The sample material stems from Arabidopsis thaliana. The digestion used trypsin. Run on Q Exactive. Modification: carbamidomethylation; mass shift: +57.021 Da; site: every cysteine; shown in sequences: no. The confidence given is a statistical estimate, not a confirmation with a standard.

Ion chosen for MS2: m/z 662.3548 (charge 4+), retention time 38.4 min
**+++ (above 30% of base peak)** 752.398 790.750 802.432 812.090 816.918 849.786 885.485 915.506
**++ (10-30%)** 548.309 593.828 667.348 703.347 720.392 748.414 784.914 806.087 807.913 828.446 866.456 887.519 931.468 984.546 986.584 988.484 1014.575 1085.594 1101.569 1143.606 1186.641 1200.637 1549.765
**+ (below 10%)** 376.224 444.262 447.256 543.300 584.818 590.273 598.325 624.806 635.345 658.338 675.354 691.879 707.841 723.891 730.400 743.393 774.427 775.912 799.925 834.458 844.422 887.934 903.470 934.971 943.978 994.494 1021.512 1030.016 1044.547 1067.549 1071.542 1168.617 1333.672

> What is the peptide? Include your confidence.
1. VINDRFGIVEGLM(+15.99)TTVHSITATQK 99%

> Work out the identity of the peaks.
ion	m/z
y3	376.224
y4	447.256
y5	548.309
y7	748.414
y8	885.485
y9	984.546
y10	1085.594
y10^2	543.300
y11	1186.641
y11^2	593.828
y12	1333.672
y12^2	667.348
y13^2	723.891
y14^2	752.398
y15^2	816.918
y16^2	866.456
y22^3	812.090
y23^3	849.786
b5	598.325
b7	802.432
b8	915.506
b9	1014.575
b10	1143.606
b11	1200.637
y7-H2O	730.400
y11-H2O	1168.617
y11-H2O^2	584.818
y12-CH4SO^2	635.345
y12-H2O^2	658.338
y14-CH4SO^2	720.392
y14-H2O^2	743.393
y15-CH4SO^2	784.914
y15-H2O^2	807.913
y16-CH4SO^2	834.458
a7	774.427
a9	986.584